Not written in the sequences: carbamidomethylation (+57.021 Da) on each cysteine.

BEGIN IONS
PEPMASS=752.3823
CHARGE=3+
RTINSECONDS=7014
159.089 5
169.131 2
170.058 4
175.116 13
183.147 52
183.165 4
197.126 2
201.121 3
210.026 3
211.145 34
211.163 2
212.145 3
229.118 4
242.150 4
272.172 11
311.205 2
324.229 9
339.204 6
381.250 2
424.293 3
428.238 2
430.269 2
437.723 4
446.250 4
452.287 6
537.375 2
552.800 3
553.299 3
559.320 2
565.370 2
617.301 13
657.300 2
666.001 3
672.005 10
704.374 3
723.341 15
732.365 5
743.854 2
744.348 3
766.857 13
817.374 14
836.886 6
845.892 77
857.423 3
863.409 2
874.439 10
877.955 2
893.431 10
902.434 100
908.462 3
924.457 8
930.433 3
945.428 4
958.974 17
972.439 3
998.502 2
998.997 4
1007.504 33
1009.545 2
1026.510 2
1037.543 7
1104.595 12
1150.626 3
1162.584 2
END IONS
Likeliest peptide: AGIPILGTSPDMIDLAEDRDR - almost certain
Mods: none
Bonds covered: 11 of 20
Precursor neutral mass: 2254.125 Da
Order taken from the database: A1-I3, P10-D11, M12-D14, L15-D18, R19-D20
Peaks accounted for:
- y16++, 902.43
- y15++, 845.89
- internal IP, 211.15
- y18++, 1007.50
- y17++, 958.97
- y12++, 723.34
- y14++, 817.37
- y1+, 175.12
- y10++, 617.30
- y13++, 766.86
- y18+++, 672.01
- y16-H2O++, 893.43
- y7+, 874.44
- internal IPI, 324.23
- y15-H2O++, 836.89
- b4+, 339.20
- b5+, 452.29
- y7++, 437.72
- internal ID, 229.12
- y18-NH3++, 999.00
- b3+, 242.15
- y3+, 446.25
- a5+, 424.29
- y8-NH3+, 972.44
- y7-NH3+, 857.42
- a6+, 537.38
- b6+, 565.37
- y3-H2O+, 428.24
- internal GIPI, 381.25
- y18-H2O++, 998.50

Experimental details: Digestion of the proteins employed trypsin. The peptides were measured on Q Exactive.